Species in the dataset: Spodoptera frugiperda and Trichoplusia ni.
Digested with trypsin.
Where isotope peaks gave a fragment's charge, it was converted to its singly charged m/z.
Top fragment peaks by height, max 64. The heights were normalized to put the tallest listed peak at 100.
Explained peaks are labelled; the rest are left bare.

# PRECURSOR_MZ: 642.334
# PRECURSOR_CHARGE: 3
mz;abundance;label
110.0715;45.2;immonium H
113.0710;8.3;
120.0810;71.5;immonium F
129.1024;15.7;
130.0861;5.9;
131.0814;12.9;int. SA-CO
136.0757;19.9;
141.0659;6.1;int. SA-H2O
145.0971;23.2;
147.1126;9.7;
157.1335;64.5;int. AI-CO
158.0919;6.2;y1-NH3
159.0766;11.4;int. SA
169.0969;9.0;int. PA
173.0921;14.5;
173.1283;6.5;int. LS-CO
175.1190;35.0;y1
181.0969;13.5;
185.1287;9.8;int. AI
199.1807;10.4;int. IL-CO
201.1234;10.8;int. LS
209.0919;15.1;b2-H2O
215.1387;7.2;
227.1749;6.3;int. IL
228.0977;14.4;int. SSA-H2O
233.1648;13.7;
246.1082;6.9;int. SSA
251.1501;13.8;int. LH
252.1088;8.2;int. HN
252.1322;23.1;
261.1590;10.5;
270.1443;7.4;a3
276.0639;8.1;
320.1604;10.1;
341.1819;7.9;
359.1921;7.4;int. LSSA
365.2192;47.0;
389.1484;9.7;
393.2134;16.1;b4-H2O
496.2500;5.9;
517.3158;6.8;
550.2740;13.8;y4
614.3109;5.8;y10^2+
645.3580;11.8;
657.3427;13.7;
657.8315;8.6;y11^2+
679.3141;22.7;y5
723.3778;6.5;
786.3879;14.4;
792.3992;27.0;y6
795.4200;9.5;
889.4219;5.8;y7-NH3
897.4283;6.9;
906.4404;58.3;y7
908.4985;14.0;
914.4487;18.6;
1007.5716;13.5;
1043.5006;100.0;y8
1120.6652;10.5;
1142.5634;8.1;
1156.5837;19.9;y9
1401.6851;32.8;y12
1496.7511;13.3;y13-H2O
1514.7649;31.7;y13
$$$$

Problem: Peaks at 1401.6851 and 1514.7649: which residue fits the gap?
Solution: With a residue mass of 113.0841, leucine or isoleucine (L/I) matches the gap of 113.0798.

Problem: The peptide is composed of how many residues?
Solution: Residues: 17.

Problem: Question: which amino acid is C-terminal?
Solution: Arginine, written R.

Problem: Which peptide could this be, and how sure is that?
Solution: EPAILSSALHNIENNFR
Conf.: secure

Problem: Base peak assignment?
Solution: Assignment for m/z 1043.5006: y8, i.e. the last 8 residues (HNIENNFR), charge 1+.

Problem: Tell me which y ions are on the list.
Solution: y1, y4, y5, y6, y7, y8, y9, y10, y11, y12 and y13.

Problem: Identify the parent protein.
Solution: SFRICE_007339 (SFRICE_007339, A0A2H1WZB2, Spodoptera frugiperda), residues 255 to 271; the same sequence is also encoded elsewhere (other genes: 1).

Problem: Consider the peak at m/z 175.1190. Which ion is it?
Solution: m/z 175.1190, ion y1, the last residue (R), charge 1+.